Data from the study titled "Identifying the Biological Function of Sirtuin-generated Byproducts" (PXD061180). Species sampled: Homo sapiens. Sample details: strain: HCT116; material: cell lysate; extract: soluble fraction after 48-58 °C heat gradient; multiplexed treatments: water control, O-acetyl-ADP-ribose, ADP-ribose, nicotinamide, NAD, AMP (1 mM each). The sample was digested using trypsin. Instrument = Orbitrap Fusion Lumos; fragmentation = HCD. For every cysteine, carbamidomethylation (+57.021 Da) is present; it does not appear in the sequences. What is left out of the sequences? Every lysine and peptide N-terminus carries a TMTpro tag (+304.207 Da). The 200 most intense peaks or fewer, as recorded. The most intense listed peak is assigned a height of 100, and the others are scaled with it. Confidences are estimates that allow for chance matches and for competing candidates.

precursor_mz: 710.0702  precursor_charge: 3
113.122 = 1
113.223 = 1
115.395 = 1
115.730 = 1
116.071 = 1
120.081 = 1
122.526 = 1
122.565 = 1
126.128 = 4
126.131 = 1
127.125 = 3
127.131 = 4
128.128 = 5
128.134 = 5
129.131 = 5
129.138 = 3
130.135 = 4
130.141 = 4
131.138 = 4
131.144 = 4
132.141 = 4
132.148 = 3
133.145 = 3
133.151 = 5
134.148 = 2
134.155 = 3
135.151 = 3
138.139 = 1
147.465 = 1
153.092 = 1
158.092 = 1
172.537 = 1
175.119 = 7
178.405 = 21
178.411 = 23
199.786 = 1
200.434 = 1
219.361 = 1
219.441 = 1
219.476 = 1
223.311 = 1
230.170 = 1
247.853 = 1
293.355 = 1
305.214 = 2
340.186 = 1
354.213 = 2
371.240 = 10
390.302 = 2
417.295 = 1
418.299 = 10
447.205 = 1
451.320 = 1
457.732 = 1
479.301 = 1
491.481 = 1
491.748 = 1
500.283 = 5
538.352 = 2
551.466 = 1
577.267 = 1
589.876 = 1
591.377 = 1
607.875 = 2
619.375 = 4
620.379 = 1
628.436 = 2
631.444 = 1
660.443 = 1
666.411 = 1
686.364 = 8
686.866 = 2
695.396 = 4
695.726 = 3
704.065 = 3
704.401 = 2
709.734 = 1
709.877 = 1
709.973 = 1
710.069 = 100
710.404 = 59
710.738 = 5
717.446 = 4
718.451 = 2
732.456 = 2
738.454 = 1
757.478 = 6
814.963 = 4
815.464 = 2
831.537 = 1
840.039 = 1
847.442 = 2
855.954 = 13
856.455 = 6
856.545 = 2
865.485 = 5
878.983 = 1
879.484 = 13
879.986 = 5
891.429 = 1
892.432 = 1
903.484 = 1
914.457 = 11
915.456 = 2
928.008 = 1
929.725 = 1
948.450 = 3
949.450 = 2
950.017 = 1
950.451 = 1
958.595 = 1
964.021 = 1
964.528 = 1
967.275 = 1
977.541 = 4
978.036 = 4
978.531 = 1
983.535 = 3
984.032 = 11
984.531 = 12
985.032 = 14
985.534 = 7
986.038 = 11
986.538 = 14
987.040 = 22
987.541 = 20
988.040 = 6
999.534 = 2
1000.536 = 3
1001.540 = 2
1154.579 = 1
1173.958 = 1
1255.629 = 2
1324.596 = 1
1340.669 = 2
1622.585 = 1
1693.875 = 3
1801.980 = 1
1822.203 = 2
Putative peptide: LPLEVTTRPSTEEPVR
Assignment confidence: confident
Formula: C87[13C]7H159N23[15N]2O30
Calculated monoisotopic mass: 2127.1860 Da
Mass error: +1.3 ppm
Cleavages seen: 9 of 15
Protein: ATPase MORC2 (MORC2, Q9Y6X9)
Location: 593-608
Measured neutral mass: 2127.189 Da
Residues whose order the peaks leave open: P2-L3, T6-R8, P9-E12
Peaks accounted for: y(1) = 175.119, y(3) = 371.240, y(4) = 500.283, y(8) = 914.457, y(8)^2 = 457.732, y(12)^2 = 686.364, y(15)^2 = 855.954, b(1) = 418.299, b(3) = 628.436, b(4) = 757.478, b(5) = 856.545, b(8)^2 = 607.875, b(12)^2 = 814.963, b(13)^2 = 879.484, b(14)^2 = 928.008, b(15)^2 = 977.541, y(1)-NH3 = 158.092, y(3)-NH3 = 354.213, y(10)-NH3 = 1154.579, y(11)-NH3 = 1255.629, y(15)-NH3 = 1693.875, y(15)-NH3^2 = 847.442, a(1) = 390.302, precursor-H2O^3 = 704.065, precursor^3 = 710.069, int. PLE = 340.186, intact tag = 305.214, reporter ion = 126.128, reporter ion = 126.131, reporter ion = 127.125, reporter ion = 127.131, reporter ion = 128.128, reporter ion = 128.134, reporter ion = 129.131, reporter ion = 129.138, reporter ion = 130.135, reporter ion = 130.141, reporter ion = 131.138, reporter ion = 131.144, reporter ion = 132.141, reporter ion = 132.148, reporter ion = 133.145, reporter ion = 133.151, reporter ion = 134.148, reporter ion = 134.155, reporter ion = 135.151, y(12)^2 M+1 = 686.866, precursor-H2O^3 M+1 = 704.401, precursor^3 M+1 = 710.404, precursor^3 M+2 = 710.738, b(12)^2 M+1 = 815.464, y(15)^2 M+1 = 856.455, b(13)^2 M+1 = 879.986, y(8) M+1 = 915.456, b(15)^2 M+1 = 978.036, b(15)^2 M+2 = 978.531